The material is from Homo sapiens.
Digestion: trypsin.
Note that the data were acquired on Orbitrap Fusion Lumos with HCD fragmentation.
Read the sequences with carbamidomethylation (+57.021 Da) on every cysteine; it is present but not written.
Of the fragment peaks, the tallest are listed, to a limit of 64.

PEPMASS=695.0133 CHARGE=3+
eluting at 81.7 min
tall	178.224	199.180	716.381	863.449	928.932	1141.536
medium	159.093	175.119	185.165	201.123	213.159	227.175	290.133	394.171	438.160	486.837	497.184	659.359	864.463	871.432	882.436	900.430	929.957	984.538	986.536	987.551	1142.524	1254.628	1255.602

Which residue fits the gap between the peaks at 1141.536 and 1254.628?
The residue mass of leucine or isoleucine (L/I) is 113.084, which matches the gap of 113.092.

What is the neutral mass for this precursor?
It comes to 2082.018 Da, via (m/z − 1.00728) × 3.

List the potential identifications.
LIGPDGEFLDYFGQNK(+114.04)R
Confidence: 0.99
Lower-ranked matches: nothing close

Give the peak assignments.
175.119 is y1; 659.359 is y4; 716.381 is y5; 863.449 is y6; 1141.536 is y8; 1254.628 is y9; 928.932 is y15++; 227.175 is b2; 199.180 is a2

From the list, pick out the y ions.
y1, y4, y5, y6, y8, y9 and y15.

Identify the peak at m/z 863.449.
The m/z 863.449 peak is y6, meaning the last 6 residues (FGQNKR), charge 1+.

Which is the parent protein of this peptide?
Protein SCO1 homolog, mitochondrial (SCO1, O75880), residues 266 to 282.

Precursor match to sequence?
The mass error is +0.5 ppm, as the calculated m/z is 695.0130.